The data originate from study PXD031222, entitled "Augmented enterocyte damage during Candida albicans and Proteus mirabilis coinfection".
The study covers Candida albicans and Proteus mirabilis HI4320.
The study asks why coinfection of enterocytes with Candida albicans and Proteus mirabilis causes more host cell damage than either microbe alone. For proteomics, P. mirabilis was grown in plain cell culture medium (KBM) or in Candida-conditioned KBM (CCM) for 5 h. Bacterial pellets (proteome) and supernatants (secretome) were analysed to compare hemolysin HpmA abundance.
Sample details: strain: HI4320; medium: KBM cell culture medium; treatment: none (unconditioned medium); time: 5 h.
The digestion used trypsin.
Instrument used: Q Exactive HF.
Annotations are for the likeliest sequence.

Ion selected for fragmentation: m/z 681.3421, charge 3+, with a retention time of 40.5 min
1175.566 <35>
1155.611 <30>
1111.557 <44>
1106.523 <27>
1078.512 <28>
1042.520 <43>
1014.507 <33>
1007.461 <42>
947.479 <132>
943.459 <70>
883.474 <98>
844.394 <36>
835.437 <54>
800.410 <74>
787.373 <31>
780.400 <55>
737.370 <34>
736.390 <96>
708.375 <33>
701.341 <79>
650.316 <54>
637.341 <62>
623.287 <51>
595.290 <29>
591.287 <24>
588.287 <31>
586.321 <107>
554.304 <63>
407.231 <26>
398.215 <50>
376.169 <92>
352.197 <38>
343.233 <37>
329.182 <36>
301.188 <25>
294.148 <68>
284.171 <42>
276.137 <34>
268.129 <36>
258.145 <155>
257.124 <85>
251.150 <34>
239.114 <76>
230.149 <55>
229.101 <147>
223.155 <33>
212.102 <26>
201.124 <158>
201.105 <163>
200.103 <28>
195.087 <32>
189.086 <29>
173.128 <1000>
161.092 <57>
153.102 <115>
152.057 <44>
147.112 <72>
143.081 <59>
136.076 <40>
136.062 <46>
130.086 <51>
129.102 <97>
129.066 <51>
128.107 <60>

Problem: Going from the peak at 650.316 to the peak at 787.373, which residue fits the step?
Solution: Between the peaks lies a gap of 137.057, matching histidine (H), for which the residue mass is 137.059.

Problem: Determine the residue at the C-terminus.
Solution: Lysine (K)

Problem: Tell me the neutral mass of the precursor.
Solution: 2041.004 Da; that is (m/z − 1.00728) times 3.

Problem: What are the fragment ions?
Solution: a2 = 173.128; b2 = 201.124; b3 = 258.145; y6-CH4SO = 586.321; y1-H2O = 129.102; internal-GAQ = 257.124; y1 = 147.112; y9-CH4SO = 943.459; y2 = 294.148; y8-CH4SO = 780.400; a3 = 230.149; y6 = 650.316; y1-NH3 = 130.086; y9 = 1007.461; immonium Y = 136.076; internal-THL = 352.197; y3-CH4SO = 343.233; y8 = 844.394; b4 = 329.182; y2-H2O = 276.137; y7 = 787.373; y11-CH4SO = 1155.611; y10 = 1106.523; y3 = 407.231; a4 = 301.188

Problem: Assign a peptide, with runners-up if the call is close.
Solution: SLGAQQTHLVYGHGGELM[+15.9949]K
Match confidence: 99%

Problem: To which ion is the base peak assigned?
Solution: The signal at m/z 173.128 corresponds to a2, namely the first 2 residues (SL), charge 1+, minus CO.

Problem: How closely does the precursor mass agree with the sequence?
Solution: Computed m/z 681.3423, giving -0.3 ppm error.

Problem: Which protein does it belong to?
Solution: Bifunctional protein GlmU (glmU, B4F0E9, Proteus mirabilis), residues 45 to 63.

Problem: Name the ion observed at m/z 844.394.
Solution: m/z 844.394 is identified as y8, representing the last 8 residues (GHGGELMK), charge 1+.